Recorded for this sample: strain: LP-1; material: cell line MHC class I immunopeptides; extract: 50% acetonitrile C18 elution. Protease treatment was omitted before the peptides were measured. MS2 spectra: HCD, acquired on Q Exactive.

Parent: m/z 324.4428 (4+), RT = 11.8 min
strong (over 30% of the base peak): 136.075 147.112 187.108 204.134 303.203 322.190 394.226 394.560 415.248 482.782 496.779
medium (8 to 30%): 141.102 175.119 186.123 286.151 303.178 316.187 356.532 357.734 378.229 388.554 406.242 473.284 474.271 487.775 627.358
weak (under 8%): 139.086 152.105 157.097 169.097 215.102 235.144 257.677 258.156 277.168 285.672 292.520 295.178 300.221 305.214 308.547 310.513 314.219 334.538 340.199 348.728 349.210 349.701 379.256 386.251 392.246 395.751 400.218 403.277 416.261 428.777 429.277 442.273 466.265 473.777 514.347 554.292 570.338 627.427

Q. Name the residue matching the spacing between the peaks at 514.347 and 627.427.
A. The gap is 113.080, which matches leucine or isoleucine (L/I), residue mass 113.084.

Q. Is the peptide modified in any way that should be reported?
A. None to report.

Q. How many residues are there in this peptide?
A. Peptide length = 11 residues.

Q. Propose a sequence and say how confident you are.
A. RTKKLSDYVGK (almost certain)

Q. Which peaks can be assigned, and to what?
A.
204.13,y2
136.08,imm(Y)
496.78,b8^2
415.25,b7^2
187.11,y2-NH3
303.20,y3
147.11,y1
186.12,y2-H2O
406.24,b7-H2O^2
357.73,b6^2
487.78,b8-H2O^2
386.25,b3
348.73,b6-H2O^2
305.21,b5-H2O^2
152.11,y3^2
514.35,b4
466.27,y4
314.22,b5^2
258.16,b2
257.68,b4^2
157.10,internal VG
277.17,b7^3
627.43,b5